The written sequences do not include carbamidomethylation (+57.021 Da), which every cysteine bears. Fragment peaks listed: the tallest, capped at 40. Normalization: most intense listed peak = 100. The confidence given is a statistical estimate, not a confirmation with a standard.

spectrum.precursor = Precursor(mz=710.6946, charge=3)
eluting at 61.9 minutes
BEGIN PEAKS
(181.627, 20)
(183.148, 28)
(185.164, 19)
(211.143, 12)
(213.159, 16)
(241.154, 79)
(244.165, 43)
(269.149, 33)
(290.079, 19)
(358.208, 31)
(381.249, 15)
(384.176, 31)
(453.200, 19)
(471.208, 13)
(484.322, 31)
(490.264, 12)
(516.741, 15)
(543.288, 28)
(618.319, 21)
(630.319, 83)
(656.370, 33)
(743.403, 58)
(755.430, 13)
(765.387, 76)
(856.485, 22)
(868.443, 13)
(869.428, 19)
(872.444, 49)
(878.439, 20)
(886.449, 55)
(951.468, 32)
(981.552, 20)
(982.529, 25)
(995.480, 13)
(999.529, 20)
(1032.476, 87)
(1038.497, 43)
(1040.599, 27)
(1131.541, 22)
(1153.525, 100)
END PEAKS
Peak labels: 244.17: y(2); 358.21: y(3); 543.29: y(5); 630.32: y(6); 743.40: y(7); 872.44: y(8); 1032.48: y(9); 516.74: y(9) 2+; 1131.54: y(10); 213.16: b(2); 886.45: b(8); 999.53: b(9); 868.44: b(8)-H2O; 869.43: b(8)-NH3; 185.16: a(2); 290.08: CE internal
First choice: VLENTLTDIVCELSNANPK [0.99]
Modifications: only the fixed ones
Calculated mass: 2129.0674 Da
Precursor error: -2.6 ppm
Precursor neutral mass: 2129.062 Da

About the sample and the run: Species sampled: Saccharomyces cerevisiae. Recorded for this sample: strain: BY4741; material: isolated vacuoles; genotype: vps35 deletion; time: stationary phase. The digesting enzyme was trypsin. Instrument: Orbitrap Eclipse, HCD.